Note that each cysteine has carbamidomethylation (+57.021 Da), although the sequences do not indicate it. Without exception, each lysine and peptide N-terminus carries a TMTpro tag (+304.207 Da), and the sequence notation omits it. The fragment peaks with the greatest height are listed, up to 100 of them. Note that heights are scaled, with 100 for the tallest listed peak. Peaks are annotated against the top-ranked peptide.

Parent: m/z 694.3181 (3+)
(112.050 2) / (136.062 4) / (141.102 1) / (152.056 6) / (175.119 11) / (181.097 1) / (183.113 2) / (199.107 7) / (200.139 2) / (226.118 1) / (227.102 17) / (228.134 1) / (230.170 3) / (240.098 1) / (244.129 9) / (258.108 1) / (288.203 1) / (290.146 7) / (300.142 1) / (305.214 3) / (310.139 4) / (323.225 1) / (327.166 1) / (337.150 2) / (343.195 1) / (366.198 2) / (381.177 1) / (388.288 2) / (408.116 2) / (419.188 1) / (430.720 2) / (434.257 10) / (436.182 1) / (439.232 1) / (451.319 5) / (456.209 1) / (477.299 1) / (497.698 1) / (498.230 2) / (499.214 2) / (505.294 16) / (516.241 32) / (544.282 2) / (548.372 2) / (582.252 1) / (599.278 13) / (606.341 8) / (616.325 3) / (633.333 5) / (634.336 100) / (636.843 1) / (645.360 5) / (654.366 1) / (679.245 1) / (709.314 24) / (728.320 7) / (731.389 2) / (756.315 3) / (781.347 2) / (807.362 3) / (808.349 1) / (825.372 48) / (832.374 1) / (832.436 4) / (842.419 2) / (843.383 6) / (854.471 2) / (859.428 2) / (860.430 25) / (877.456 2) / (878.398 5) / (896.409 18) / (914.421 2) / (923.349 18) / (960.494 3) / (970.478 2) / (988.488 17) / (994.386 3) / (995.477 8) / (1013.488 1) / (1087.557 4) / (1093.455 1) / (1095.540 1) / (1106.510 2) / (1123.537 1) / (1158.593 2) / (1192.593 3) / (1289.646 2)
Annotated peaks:
175.119	y1
199.107	internal EP-CO
200.139	internal QV-CO
227.102	internal EP
228.134	internal QV
240.098	internal EQ-H2O
258.108	internal EQ
290.146	y2
300.142	y5-H3PO4++
305.214	intact tag
408.116	internal PET[Phospho]
419.188	y3
434.257	b1
477.299	a2
497.698	y8++
498.230	y4-H2O
499.214	y4-NH3
505.294	b2
516.241	y4
599.278	y5-H3PO4
606.341	a3
616.325	b3-H2O
634.336	b3
679.245	y5-H2O
728.320	y6-H3PO4
731.389	b4
825.372	y7-H3PO4
832.436	a5
842.419	b5-H2O
860.430	b5
896.409	y8-H3PO4
923.349	y7
960.494	a6
970.478	b6-H2O
988.488	b6
994.386	y8
995.477	y9-H3PO4
1087.557	b7
1093.455	y9
1123.537	y10-H3PO4
1158.593	b8
Sequences that fit:
- EAEPEQVAPET[Phospho]PEDR [0.99]
Mods: phosphorylation on T11
Calculated mass: 2079.9323 Da
Precursor error: +0.1 ppm
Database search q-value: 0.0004
Protein: DNA (cytosine-5)-methyltransferase 1 (Dnmt1, P13864)
Location: 298-312
Protein's organism: Mus musculus
Precursor neutral mass: 2079.932 Da
Residues the ladder does not order: P9-T11

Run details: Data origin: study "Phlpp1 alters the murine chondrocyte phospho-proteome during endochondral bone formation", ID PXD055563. The sample analysed here came from Mus musculus. Sample conditions: material: chondrocytes; extract: phosphopeptide enriched (Fe-NTA); fraction: 07. Proteins were subjected to digestion with trypsin. Instrument = Orbitrap Fusion Lumos.